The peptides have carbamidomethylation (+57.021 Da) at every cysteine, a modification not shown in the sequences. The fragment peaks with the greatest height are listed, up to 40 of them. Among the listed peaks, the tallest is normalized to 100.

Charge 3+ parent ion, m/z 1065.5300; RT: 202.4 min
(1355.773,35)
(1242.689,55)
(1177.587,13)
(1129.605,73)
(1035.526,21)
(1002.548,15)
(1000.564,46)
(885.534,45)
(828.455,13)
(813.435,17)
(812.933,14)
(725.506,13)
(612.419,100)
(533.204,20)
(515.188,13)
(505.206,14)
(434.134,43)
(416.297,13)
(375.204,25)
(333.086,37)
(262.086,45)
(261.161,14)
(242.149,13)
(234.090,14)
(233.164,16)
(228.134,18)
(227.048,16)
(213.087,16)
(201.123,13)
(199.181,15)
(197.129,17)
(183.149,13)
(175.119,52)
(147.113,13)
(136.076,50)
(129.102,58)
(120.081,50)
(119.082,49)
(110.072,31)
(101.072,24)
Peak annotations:
y1 175.119
y3 416.297
y5 612.419
y6 725.506
y7 885.534
y8 1000.564
y9 1129.605
y10 1242.689
y11 1355.773
b2 262.086
b4 434.134
b5 533.204
b5-18 515.188
a2 234.090
a5 505.206
internal PV 197.129
internal NL 228.134
internal CGD 333.086
immonium Q 101.072
immonium Y 136.076
Leading candidate: TCGDVLDNLKGDCYQVLIEDCIPVLKR via the M+1 peak (confidence 0.90)
Mods: only the fixed ones; Monoisotopic mass: 3192.5617 Da; Intensity explained: 63%; Cleavages seen: 12 of 26; Protein: Spermine synthase (SMS, P52788); Residues: 236-262; Stretches of unproven order: T1-C2, G3-D4, L6-V16, P23-V24, L25-K26

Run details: Biological source: Homo sapiens. Conditions of this sample: strain: ZR-75-1; material: cultured breast cancer cells; health: breast carcinoma cell line; method: label-free LC-MS/MS, Q Exactive. Cleaved with trypsin. Fragment ions were generated by HCD.